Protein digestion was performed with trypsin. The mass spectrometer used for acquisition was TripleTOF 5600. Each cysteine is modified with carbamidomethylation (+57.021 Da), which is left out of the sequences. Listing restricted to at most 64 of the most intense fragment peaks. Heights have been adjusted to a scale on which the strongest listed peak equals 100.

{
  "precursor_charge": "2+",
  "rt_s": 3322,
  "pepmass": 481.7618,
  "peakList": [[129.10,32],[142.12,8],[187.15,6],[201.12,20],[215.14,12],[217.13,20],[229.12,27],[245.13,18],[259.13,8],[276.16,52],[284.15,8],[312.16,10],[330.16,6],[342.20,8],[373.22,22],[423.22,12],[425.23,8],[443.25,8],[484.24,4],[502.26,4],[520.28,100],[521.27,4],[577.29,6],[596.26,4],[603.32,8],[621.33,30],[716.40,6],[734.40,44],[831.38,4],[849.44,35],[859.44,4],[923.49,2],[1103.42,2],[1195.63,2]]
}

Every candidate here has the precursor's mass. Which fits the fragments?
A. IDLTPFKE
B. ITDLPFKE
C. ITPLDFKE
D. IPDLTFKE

The peptide is IDLTPFKE (A).

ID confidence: 99%
Peaks accounted for: 201.12: a2, 229.12: b2, 245.13: PF internal, 259.13: y2-NH3, 276.16: y2, 342.20: b3, 423.22: y3, 443.25: b4, 502.26: y4-H2O, 520.28: y4, 603.32: y5-H2O, 621.33: y5, 716.40: y6-H2O, 734.40: y6, 849.44: y7